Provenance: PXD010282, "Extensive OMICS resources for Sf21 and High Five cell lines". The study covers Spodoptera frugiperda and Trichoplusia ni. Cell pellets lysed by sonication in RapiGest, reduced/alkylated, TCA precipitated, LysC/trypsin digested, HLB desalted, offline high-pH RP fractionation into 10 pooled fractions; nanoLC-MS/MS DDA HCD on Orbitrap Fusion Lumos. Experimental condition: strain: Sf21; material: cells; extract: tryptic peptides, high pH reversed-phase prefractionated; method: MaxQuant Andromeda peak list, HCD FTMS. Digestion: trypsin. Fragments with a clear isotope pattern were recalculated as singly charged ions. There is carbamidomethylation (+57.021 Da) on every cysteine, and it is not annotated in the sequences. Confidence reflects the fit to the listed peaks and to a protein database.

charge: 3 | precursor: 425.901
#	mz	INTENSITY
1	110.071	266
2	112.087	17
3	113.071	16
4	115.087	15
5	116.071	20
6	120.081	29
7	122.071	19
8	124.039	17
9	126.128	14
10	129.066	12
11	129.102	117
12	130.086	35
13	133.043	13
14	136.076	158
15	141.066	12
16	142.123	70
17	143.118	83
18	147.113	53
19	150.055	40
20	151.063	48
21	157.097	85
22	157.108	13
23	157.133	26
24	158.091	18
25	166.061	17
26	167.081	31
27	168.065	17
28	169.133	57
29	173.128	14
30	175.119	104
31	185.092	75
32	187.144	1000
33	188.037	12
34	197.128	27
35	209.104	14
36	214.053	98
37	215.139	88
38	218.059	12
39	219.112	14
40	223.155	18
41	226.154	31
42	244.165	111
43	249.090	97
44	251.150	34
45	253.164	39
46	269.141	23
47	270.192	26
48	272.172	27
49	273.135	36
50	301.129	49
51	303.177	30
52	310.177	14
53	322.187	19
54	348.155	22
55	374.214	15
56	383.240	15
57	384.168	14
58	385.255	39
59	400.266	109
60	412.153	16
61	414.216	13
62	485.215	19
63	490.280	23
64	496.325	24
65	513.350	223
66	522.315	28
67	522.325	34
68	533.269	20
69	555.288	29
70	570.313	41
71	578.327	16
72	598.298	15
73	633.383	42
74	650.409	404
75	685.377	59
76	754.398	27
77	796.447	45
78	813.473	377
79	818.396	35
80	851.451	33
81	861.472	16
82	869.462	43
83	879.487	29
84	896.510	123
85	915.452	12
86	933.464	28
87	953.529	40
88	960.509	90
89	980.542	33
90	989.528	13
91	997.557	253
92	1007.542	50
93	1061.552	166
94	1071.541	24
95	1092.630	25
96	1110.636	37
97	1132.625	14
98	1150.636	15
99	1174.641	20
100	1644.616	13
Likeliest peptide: TLTM[Oxidation]YHLRPK
Confidence: 99%
Next best: nothing close
Modifications: oxidation on M4
Chemical formula: C57H94N16O15S
Bonds covered: 9 of 9
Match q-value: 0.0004
Residues whose order the peaks leave open: none
Fragment ions: Imm-H 110.071; Imm-R-NH3 112.087; y1-H2O 129.102; y1-NH3 130.086; Imm-Y 136.076; y1 147.113; a2 187.144; b2-H2O 197.128; b2 215.139; internal HL-CO 223.155; y2-H2O 226.154; y2 244.165; internal TM[Oxidation] 249.090; internal HL 251.150; internal LR 270.192; internal YH-CO 273.135; internal YH 301.129; y3-NH3 383.240; y3 400.266; internal TM[Oxidation]Y 412.153; internal YHL 414.216; y4-NH3 496.325; y4 513.350; internal YHLR 570.313; y5-NH3 633.383; y5 650.409; y6-NH3 796.447; y6 813.473; y7-CH4SO 896.510; y7 960.509; y8-CH4SO 997.557; y8 1061.552; y9-CH4SO 1110.636; y9 1174.641